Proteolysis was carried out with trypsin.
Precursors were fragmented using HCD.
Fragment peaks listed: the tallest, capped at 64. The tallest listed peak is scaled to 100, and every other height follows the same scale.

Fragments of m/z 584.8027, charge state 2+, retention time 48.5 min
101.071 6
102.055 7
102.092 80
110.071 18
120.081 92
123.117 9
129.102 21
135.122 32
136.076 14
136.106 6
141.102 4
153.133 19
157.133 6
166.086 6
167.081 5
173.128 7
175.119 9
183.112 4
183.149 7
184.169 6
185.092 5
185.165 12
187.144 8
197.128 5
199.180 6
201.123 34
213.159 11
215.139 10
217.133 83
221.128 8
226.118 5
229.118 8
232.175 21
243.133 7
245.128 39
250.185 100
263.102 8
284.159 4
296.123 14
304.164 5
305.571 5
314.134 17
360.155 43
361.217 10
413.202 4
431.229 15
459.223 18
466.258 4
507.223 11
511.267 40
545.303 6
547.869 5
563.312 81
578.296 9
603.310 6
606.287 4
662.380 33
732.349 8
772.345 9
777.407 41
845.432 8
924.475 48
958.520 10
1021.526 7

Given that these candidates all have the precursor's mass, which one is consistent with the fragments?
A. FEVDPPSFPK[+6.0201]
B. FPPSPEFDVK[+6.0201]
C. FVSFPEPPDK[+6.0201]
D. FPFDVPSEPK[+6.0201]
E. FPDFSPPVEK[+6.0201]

FPFDVPSEPK[+6.0201], candidate D.

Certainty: 0.99
Interpreted peaks: imm E (102.055), imm F (120.081), y1-H2O (135.122), y1-NH3 (136.106), y1 (153.133), int PS-H2O (167.081), int PS (185.092), int VP (197.128), a2 (217.133), y2-H2O (232.175), b2 (245.128), y2 (250.185), int FD (263.102), int VPS (284.159), int PSE-H2O (296.123), int PSE (314.134), int PFD (360.155), y3-H2O (361.217), int VPSE (413.202), int PFDV (459.223), y4 (466.258), b4 (507.223), y9++ (511.267), y5-H2O (545.303), y5 (563.312), a5 (578.296), b5 (606.287), y6 (662.380), y7 (777.407), y8 (924.475), y9 (1021.526)